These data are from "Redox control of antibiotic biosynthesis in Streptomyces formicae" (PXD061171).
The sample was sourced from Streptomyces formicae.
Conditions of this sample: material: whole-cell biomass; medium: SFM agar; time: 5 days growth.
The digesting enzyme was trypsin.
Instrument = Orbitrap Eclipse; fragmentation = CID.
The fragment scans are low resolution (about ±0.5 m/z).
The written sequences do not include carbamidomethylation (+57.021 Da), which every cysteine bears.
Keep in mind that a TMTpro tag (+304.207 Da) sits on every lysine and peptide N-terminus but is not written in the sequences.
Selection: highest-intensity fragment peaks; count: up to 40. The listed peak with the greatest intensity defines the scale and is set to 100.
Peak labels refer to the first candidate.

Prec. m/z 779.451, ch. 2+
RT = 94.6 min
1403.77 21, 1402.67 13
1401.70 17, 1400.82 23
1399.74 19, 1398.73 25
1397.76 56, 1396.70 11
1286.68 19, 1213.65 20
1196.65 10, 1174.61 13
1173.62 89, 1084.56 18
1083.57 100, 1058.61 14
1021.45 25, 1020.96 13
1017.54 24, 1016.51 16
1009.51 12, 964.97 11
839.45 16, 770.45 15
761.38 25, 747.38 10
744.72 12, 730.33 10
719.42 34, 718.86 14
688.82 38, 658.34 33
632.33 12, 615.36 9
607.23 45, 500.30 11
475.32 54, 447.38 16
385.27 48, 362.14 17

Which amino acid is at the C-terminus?
Arginine [R].

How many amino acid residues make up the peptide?
Its length is 11 residues.

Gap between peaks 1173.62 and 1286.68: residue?
Peak-to-peak difference 113.06; matches leucine or isoleucine (L/I), residue mass 113.08.

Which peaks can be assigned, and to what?
385.27 y3 +IPR; 500.30 y4 +D; 839.45 y7 +PLE; 1083.57 y9 +PF; 1196.65 y10 +L; 362.14 b1 +G; 475.32 b2 +L; 719.42 b4 +PF; 1058.61 b7 +PLE; 1173.62 b8 +D; 1286.68 b9 +I; 447.38 a2; 770.45 parent-H2O++; 1084.56 y9 M+1; 1174.61 b8 M+1

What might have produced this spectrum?
* GLPFPLEDIPR [high, 99%]

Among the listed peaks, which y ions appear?
y3, y4, y7, y9 and y10.

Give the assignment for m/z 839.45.
The ion at m/z 839.45 is y7, corresponding to the last 7 residues (PLEDIPR), charge 1+.